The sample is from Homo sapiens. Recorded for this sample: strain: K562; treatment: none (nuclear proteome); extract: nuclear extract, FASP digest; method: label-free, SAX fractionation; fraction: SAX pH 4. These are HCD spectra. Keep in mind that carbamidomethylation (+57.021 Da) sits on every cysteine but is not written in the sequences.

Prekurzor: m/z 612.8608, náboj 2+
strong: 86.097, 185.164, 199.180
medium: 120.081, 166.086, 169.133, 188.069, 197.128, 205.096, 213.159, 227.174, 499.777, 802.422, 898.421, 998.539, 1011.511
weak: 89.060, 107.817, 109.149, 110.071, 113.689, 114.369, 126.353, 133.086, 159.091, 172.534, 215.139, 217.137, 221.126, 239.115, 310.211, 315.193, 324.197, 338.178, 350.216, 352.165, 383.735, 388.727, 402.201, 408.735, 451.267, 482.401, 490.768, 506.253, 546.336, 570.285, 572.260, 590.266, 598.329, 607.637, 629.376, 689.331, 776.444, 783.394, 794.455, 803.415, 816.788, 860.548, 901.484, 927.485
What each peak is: 205.096 (y1); 352.165 (y2); 590.266 (y4); 689.331 (y5); 802.422 (y6); 901.484 (y7); 998.539 (y8); 499.777 (y8^2+); 227.174 (b2); 572.260 (y4-H2O); 490.768 (y8-H2O^2+); 199.180 (a2); 169.133 (int. PV-CO); 185.164 (int. VL-CO); 197.128 (int. PV); 213.159 (int. VL); 310.211 (int. LPV); 338.178 (int. VHT); 350.216 (int. LVH); 451.267 (int. LVHT); 546.336 (int. PVLVH); 86.097 (immonium L/I); 110.071 (immonium H); 120.081 (immonium F); 159.091 (immonium W)
Plausible peptides:
1. LLPVLVHTFW: 99%
Mods: none; Molecular formula: C63H93N13O12; Calculated monoisotopic mass: 1223.7067 Da; Matched intensity: 73%; Protein: Metaxin-1 (MTX1, Q13505); Protein positions: 253-262; Species: Homo sapiens; Precursor neutral mass: 1223.707 Da; Order not shown by the fragments: H7-T8